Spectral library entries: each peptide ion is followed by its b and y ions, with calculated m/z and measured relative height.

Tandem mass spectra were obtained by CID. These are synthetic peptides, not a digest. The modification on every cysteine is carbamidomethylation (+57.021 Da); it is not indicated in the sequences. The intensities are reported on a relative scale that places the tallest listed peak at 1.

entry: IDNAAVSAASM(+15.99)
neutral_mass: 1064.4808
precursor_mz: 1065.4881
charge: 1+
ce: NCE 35
peak_mz: [324.1224, 395.1595, 414.1983, 482.1915, 485.2354, 581.2599, 584.3038, 652.2971, 671.3359, 723.3342, 742.3730, 813.4101, 837.3771, 900.4421, 952.4041]
y: [0.030, 0.050, 0.020, 0.400, 0.060, 0.270, 0.390, 0.130, 0.110, 0.090, 0.390, 1.000, 0.110, 0.570, 0.020]
label: ["y3", "y4", "b4", "y5", "b5", "y6", "b6", "y7", "b7", "y8", "b8", "b9", "y9", "b10", "y10"]

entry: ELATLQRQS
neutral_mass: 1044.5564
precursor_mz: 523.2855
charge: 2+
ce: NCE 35
peak_mz: [234.1084, 243.1339, 314.1711, 316.1797, 366.7036, 390.2096, 402.2221, 406.7349, 415.2187, 458.7642, 470.7642, 518.2681, 528.3028, 631.3522, 656.3614, 732.3999, 803.4370, 812.4625]
y: [0.120, 0.210, 0.140, 0.040, 0.260, 1.000, 0.400, 0.130, 0.240, 0.050, 0.970, 0.570, 0.020, 0.920, 0.180, 0.790, 0.740, 0.220]
label: ["y2", "b2", "b3", "y5^2", "y6^2", "y3", "y7^2", "b7^2", "b4", "y8^2", "b8^2", "y4", "b5", "y5", "b6", "y6", "y7", "b7"]

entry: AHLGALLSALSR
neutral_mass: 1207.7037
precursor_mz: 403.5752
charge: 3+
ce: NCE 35
peak_mz: [175.1190, 209.1033, 223.6397, 262.1510, 267.1557, 282.1686, 322.1874, 323.6978, 338.7107, 375.2350, 380.2398, 382.2267, 417.7452, 446.2722, 450.2459, 474.2873, 500.8111, 517.8033, 533.3042, 563.3300, 646.3882, 676.4141, 763.4461, 834.4832]
y: [0.082, 0.031, 0.020, 0.469, 0.275, 0.031, 0.020, 0.194, 0.521, 0.490, 0.020, 0.286, 0.316, 0.153, 0.031, 1.000, 0.010, 0.082, 0.377, 0.204, 0.020, 0.173, 0.020, 0.051]
label: ["y1", "b2", "y4^2", "y2", "y5^2", "b6^2", "b3", "y6^2", "b7^2", "y3", "y7^2", "b8^2", "b9^2", "y4", "b5", "b10^2", "y10^2", "b11^2", "y5", "b6", "y6", "b7", "b8", "b9"]

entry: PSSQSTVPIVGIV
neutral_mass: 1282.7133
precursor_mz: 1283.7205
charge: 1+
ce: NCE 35
peak_mz: [400.1827, 487.2147, 588.2624, 597.3970, 687.3308, 696.4655, 784.3835, 797.5131, 884.5452, 897.4677, 996.5360, 1012.6037, 1053.5575, 1099.6357, 1166.6416, 1186.6677]
y: [0.080, 0.110, 0.040, 1.000, 0.440, 0.060, 0.020, 0.030, 0.020, 0.210, 0.640, 0.020, 0.200, 0.040, 0.860, 0.020]
label: ["b4", "b5", "b6", "y6", "b7", "y7", "b8", "y8", "y9", "b9", "b10", "y10", "b11", "y11", "b12", "y12"]

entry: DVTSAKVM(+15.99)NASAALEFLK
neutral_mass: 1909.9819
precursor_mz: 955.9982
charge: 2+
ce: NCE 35
peak_mz: [407.2653, 474.2195, 475.2713, 536.3079, 596.2874, 602.3144, 631.8059, 649.3920, 688.3480, 701.3828, 719.3922, 720.4291, 752.8692, 754.9107, 791.4662, 798.4267, 826.4034, 848.4182, 878.4982, 882.9455, 898.4847, 962.4612, 1033.4983, 1063.5782, 1120.5303, 1191.5674, 1210.6136, 1262.6045, 1309.6820, 1375.6886, 1437.7770, 1504.7312, 1651.7996]
y: [0.308, 0.154, 0.385, 0.308, 0.077, 0.154, 0.231, 0.154, 0.077, 0.692, 0.461, 0.461, 0.154, 0.385, 0.231, 0.308, 0.154, 0.615, 0.539, 0.154, 0.923, 0.154, 0.154, 0.539, 0.154, 0.231, 1.000, 0.231, 0.923, 0.231, 0.461, 0.231, 0.154]
label: ["y3", "b5", "y9^2", "y4", "b12^2", "b6", "b13^2", "y5", "b14^2", "b7", "y13^2", "y6", "b15^2", "y14^2", "y7", "y15^2", "b16^2", "b8", "y8", "b17^2", "y17^2", "b9", "b10", "y10", "b11", "b12", "y11", "b13", "y12", "b14", "y13", "b15", "b16"]

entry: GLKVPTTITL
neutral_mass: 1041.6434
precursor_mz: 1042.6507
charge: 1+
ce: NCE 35
peak_mz: [398.2762, 495.3289, 596.3766, 645.3818, 697.4243, 744.4502, 810.5084, 872.5452, 911.5560]
y: [0.100, 0.020, 0.040, 1.000, 0.160, 0.180, 0.770, 0.170, 0.410]
label: ["b4", "b5", "b6", "y6", "b7", "y7", "b8", "y8", "b9"]

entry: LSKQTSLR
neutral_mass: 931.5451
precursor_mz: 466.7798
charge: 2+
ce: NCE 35
peak_mz: [175.1190, 201.1234, 329.2183, 366.7218, 375.2350, 410.2378, 457.2769, 476.2827, 558.3246, 604.3413, 732.4363, 758.4407, 819.4683]
y: [0.020, 0.030, 0.010, 0.210, 0.040, 0.190, 1.000, 0.120, 0.020, 0.230, 0.050, 0.010, 0.020]
label: ["y1", "b2", "b3", "y6^2", "y3", "y7^2", "b4", "y4", "b5", "y5", "y6", "b7", "y7"]

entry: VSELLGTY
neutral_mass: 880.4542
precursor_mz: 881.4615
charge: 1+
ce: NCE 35
peak_mz: [283.1288, 316.1503, 340.1503, 429.2344, 453.2344, 542.3184, 566.3184, 599.3399, 695.3610, 700.3876]
y: [0.019, 0.038, 0.019, 0.170, 0.151, 0.792, 0.151, 0.321, 0.057, 1.000]
label: ["y2", "b3", "y3", "b4", "y4", "b5", "y5", "b6", "y6", "b7"]